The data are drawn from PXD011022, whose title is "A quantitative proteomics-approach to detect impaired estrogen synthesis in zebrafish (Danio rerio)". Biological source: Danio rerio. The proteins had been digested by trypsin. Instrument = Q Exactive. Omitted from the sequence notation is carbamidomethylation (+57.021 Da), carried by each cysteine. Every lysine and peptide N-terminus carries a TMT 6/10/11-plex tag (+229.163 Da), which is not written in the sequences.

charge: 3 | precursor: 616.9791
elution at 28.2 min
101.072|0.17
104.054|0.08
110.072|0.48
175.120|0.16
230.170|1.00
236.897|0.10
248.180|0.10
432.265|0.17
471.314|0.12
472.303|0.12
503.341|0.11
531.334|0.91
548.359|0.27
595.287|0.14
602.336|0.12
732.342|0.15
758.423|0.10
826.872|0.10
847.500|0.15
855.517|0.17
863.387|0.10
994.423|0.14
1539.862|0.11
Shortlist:
1. TTVPVQMMHQYER | almost certain
Mods: only the fixed ones
Intensity explained: 74%
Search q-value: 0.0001
Neutral mass: 1847.915 Da
Matched peaks:
ion	m/z
imm. Q	101.07
imm. M	104.05
imm. H	110.07
y1	175.12
tag ion	230.17
b2	432.27
a3	503.34
b3	531.33
y4	595.29
y5	732.34
b6	855.52
y6	863.39
y7	994.42